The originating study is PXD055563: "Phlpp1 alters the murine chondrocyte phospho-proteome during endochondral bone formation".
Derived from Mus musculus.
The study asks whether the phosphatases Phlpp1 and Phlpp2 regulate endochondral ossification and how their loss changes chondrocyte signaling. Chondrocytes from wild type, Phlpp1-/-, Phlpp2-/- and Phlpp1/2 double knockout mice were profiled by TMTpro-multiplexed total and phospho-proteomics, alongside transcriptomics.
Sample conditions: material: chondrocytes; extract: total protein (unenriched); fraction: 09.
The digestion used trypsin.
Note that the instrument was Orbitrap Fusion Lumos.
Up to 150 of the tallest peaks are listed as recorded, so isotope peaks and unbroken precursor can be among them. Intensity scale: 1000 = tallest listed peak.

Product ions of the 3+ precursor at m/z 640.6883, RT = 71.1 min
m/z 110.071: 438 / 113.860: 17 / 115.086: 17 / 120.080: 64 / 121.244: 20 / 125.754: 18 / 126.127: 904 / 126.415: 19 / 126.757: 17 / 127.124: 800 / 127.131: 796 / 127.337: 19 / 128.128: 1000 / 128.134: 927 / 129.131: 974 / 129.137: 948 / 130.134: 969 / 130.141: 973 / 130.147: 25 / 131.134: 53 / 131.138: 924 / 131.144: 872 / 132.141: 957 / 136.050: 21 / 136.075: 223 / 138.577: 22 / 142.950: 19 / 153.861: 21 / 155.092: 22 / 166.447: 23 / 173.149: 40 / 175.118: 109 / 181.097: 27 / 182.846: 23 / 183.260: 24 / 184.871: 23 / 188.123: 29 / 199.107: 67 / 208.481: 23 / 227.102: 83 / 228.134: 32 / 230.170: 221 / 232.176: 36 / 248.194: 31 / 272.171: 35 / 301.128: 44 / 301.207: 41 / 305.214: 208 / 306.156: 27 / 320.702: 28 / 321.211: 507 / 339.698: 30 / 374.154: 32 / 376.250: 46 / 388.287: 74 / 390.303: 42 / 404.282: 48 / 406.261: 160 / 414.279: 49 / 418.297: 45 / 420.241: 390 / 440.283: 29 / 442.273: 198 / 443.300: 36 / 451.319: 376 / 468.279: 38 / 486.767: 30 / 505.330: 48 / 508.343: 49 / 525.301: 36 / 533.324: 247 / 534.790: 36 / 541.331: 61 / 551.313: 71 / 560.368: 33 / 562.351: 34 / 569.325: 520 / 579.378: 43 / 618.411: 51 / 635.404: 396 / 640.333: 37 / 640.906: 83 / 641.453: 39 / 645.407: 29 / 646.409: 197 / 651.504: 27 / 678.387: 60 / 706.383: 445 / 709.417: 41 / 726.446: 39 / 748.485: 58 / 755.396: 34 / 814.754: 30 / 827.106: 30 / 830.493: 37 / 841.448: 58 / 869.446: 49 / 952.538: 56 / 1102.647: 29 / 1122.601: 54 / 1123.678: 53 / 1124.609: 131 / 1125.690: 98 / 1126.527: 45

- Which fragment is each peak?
  - y1, 451.319
- y2, 579.378
- y3, 726.446
- y5, 952.538
- b1, 406.261
- b2, 569.325
- b3, 706.383
- b4, 869.446
- y2-NH3, 562.351
- y3-NH3, 709.417
- b2-H2O, 551.313
- a2, 541.331
- a3, 678.387
- a4, 841.448
- Imm-H, 110.071
- Imm-F, 120.080
- Imm-Y, 136.075
- cleaved tag, 305.214
- reporter ion, 126.127
- reporter ion, 127.124
- reporter ion, 127.131
- reporter ion, 128.128
- reporter ion, 128.134
- reporter ion, 129.131
- reporter ion, 129.137
- reporter ion, 130.134
- reporter ion, 130.141
- reporter ion, 130.147
- reporter ion, 131.134
- reporter ion, 131.138
- reporter ion, 131.144
- reporter ion, 132.141

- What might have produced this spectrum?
  (+304.21)-TYHYVPEFQK(+304.21)
Posterior probability: 0.99

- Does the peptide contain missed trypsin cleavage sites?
  None present.

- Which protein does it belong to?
  Protein YIPF1 (Yipf1, Q91VU1), residues 151 to 160.

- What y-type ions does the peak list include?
  y1, y2, y3 and y5.

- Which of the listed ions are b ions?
  b1, b2, b3 and b4.